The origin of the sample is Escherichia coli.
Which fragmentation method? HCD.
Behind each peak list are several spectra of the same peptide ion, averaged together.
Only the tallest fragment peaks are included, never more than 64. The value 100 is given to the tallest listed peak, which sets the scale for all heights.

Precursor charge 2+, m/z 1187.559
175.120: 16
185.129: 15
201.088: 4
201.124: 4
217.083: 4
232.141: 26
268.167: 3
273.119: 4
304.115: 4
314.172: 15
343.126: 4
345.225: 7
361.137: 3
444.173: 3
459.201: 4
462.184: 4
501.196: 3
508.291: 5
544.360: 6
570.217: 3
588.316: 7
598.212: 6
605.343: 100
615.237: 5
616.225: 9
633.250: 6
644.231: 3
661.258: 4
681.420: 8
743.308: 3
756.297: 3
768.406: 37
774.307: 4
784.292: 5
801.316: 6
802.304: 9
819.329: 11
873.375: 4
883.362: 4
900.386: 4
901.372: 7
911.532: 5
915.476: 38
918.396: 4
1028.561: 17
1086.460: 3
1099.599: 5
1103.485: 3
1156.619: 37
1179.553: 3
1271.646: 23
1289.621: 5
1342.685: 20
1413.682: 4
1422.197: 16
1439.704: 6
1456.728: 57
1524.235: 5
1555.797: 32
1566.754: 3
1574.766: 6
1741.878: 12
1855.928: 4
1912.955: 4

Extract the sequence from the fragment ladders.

The uncharged mass of the precursor at m/z 1187.559 (2+) is 2373.103 Da.

y ions: C-terminus first, starting mass water plus a proton (19.018):
y1 175.120: +156.102 = R
y2 232.141: +57.021 = G
y3 345.225: +113.084 = L/I
y4 508.291: +163.066 = Y
y5 605.343: +97.052 = P
y6 768.406: +163.063 = Y
y7 915.476: +147.070 = F
y8 1028.561: +113.085 = L/I
y9 1099.599: +71.038 = A
y10 1156.619: +57.020 = G
y11 1271.646: +115.027 = D
y12 1342.685: +71.039 = A
y13 1456.728: +114.043 = N
y14 1555.797: +99.069 = V
y15 1741.878: +186.081 = W
y16 1855.928: +114.050 = N
y17 1912.955: +57.027 = G
Whole peptide (MH+) minus the last y ion: 461.16 = a gap, not read here

Series: b; read from: N-terminus; start: a proton (1.007):
b 361.137: +360.130 = a gap, not read here
b 462.184: +101.047 = T
b 633.250: +171.066 = a gap that fits G + N (order open)
b 819.329: +186.079 = W
b 918.396: +99.067 = V
b 1103.485: +185.089 = a gap that fits A + N, or G + Q (order open)

Together the steps give [360.130]TGNWVNADGALFYPYLGR, with each open stretch written as its mass. Any L could be I.

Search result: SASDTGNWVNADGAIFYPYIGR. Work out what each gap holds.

- SASD: calculated 360.128, observed 360.130
Peptide mass: 2373.103 Da (calculated).

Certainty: firm, 99%
Fragment annotation: y1 (175.12), internal AI (185.13), internal DT (217.08), y2 (232.14), internal TGN (273.12), internal SDT (304.12), b4-H2O (343.13), y3 (345.23), b4 (361.14), b5-H2O (444.17), internal TGNW (459.20), b5 (462.18), b6-H2O (501.20), y4 (508.29), y5-NH3 (588.32), y5 (605.34), b7-H2O (615.24), b7-NH3 (616.23), b7 (633.25), y6 (768.41), b8-H2O (801.32), b8-NH3 (802.30), b8 (819.33), b9-H2O (900.39), b9-NH3 (901.37), y7 (915.48), b9 (918.40), y8 (1028.56), b11-NH3 (1086.46), y9 (1099.60), b11 (1103.49), y10 (1156.62), y11 (1271.65), y12 (1342.69), y13-NH3 (1439.70), y13 (1456.73), y14 (1555.80), y15 (1741.88), y16 (1855.93), y17 (1912.96)